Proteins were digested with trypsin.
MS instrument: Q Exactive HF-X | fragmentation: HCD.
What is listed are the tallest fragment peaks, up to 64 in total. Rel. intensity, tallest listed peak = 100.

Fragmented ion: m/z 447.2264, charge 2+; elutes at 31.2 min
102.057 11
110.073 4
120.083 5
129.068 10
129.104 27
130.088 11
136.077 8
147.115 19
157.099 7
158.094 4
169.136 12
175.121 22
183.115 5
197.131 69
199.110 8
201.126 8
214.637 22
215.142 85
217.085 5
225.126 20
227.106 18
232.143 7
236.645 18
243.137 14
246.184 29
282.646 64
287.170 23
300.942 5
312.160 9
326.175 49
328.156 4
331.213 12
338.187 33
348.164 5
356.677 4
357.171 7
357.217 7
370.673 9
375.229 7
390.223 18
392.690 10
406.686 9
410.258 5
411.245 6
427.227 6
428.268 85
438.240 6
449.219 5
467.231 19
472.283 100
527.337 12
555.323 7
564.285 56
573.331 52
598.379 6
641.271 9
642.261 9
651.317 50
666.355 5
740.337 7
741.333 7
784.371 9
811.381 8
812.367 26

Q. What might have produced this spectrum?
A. ELSPEYR - 99%

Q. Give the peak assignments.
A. [(175.12, "y1"), (338.19, "y2"), (467.23, "y3"), (564.29, "y4"), (282.65, "y4++"), (651.32, "y5"), (243.14, "b2"), (427.23, "b4"), (158.09, "y1-NH3"), (449.22, "y3-H2O"), (225.13, "b2-H2O"), (312.16, "b3-H2O"), (102.06, "a1"), (215.14, "a2"), (136.08, "Imm-Y")]

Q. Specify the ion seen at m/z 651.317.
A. mz=651.317; ion=y5; description=the last 5 residues (SPEYR), charge 1+